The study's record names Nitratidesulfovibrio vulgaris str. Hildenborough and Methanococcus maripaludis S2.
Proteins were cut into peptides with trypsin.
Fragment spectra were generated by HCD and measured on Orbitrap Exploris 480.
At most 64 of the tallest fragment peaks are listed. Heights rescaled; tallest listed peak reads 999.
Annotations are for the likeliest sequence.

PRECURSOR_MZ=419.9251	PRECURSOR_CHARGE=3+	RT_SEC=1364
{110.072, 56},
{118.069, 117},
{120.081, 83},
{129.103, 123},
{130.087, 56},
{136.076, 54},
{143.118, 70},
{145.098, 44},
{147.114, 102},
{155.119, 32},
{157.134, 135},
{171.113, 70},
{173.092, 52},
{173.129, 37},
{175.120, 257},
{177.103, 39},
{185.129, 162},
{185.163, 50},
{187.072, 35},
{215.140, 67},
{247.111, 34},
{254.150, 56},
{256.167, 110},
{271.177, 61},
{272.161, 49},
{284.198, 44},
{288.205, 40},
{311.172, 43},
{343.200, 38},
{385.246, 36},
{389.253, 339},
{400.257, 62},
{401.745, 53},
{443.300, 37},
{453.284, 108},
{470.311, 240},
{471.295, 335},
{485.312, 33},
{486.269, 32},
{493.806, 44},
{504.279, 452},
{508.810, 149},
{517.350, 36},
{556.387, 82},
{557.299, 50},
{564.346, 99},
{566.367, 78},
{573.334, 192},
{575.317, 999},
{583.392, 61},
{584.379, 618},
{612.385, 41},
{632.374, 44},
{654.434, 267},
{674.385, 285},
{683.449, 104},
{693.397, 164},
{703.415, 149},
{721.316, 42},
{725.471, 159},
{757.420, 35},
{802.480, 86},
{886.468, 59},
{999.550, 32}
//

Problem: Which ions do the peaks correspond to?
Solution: y5 = 575.317, b6 = 584.379, y4 = 504.279, y3 = 389.253, b5 = 471.295, y6 = 674.385, y1 = 175.120, int AL = 185.129, int AL-CO = 157.134, b5-H2O = 453.284, b7 = 683.449, a6 = 556.387, b6-H2O = 566.367, int VA = 171.113, int VA-CO = 143.118, int TL = 215.140, b4 = 400.257, y2-NH3 = 271.177, int ATV-H2O = 254.150, int AT = 173.092, int ATV = 272.161, int AT-CO = 145.098, int VAL = 284.198, y2 = 288.205, int ATVA = 343.200, a5 = 443.300, int TVAL = 385.246, int AD = 187.072, y4-H2O = 486.269

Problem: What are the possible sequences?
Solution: KATVALVADTLR
Confidence: very strong

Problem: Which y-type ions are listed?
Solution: y1, y2, y3, y4, y5 and y6.

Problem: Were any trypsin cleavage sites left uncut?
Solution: Missed sites: 1, after K1.